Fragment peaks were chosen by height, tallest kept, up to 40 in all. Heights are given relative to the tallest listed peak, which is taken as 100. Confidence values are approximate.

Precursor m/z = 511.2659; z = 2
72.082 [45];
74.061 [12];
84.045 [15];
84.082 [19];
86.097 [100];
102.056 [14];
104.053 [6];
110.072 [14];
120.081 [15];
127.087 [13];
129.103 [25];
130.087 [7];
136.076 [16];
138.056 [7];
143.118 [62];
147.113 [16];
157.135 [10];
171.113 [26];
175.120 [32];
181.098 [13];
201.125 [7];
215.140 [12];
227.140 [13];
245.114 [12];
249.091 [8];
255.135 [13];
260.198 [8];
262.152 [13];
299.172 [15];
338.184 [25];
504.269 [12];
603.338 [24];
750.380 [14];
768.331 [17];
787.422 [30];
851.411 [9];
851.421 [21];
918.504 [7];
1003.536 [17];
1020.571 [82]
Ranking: {"AVTM(ox)VDELK": "firm, 99%"}
PTMs: oxidation on M4
Calculated monoisotopic mass: 1020.5161 Da
Bonds covered: 6 of 8
Explained peaks:
72.08 → Imm-V
74.06 → Imm-T
84.05 → Imm-E-H2O
84.08 → Imm-K-NH3
86.10 → Imm-L/I
102.06 → Imm-E
104.05 → Imm-M
129.10 → y1-H2O
130.09 → y1-NH3
143.12 → a2
147.11 → y1
171.11 → b2
201.13 → int VT
249.09 → int TM(ox)
260.20 → y2
504.27 → y4
603.34 → y5
750.38 → y6
787.42 → y7-CH4SO
851.42 → y7

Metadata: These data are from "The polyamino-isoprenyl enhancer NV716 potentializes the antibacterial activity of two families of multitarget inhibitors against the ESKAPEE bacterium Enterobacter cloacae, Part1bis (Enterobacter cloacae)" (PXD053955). Species: Enterobacter cloacae. Sample conditions: strain: ATCC 23355; material: cell lysate; extract: streptavidin enrichment of click-labelled proteins. Digested with trypsin. The spectra were recorded on Q Exactive Plus. Fragment peaks have been charge-reduced to 1+ wherever their charge could be determined.